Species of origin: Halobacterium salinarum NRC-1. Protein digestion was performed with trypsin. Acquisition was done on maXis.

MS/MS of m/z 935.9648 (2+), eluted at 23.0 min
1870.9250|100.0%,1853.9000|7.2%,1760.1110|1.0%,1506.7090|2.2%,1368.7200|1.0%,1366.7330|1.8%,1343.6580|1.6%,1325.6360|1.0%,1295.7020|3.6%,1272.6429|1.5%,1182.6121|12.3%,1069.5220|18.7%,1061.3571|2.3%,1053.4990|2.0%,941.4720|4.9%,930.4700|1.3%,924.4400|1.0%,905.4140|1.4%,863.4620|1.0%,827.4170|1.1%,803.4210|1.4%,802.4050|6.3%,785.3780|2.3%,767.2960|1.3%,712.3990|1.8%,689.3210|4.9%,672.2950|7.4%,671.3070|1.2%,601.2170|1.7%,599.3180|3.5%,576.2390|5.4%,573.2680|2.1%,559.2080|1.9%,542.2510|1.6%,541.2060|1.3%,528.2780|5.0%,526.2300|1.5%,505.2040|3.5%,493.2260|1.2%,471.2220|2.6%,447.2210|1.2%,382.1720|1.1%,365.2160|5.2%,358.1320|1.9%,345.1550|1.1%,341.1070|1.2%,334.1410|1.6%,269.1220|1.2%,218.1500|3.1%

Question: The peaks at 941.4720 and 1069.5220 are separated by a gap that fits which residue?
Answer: The peaks are 128.0500 apart, matching glutamine (Q) with residue mass 128.0586.

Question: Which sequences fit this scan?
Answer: GNADFALIQNDIAYFAK (99%)

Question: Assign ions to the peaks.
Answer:
- y2, 218.1500
- int ADF, 334.1410
- b4-17, 341.1070
- b4, 358.1320
- y3, 365.2160
- int AYF, 382.1720
- int DFAL, 447.2210
- int IQND, 471.2220
- b5, 505.2040
- y4, 528.2780
- b6-17, 559.2080
- b6, 576.2390
- y5, 599.3180
- b7-18, 671.3070
- b7-17, 672.2950
- b7, 689.3210
- y6, 712.3990
- b8-17, 785.3780
- b8, 802.4050
- y7, 827.4170
- y8-17, 924.4400
- b9, 930.4700
- y8, 941.4720
- y9, 1069.5220
- y10, 1182.6121
- y11, 1295.7020
- b13-18, 1325.6360
- b13, 1343.6580
- y12, 1366.7330
- b14, 1506.7090
- precursor, 1870.9250

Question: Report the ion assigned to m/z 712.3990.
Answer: Identity of m/z 712.3990: y6 - the last 6 residues (IAYFAK), charge 1+.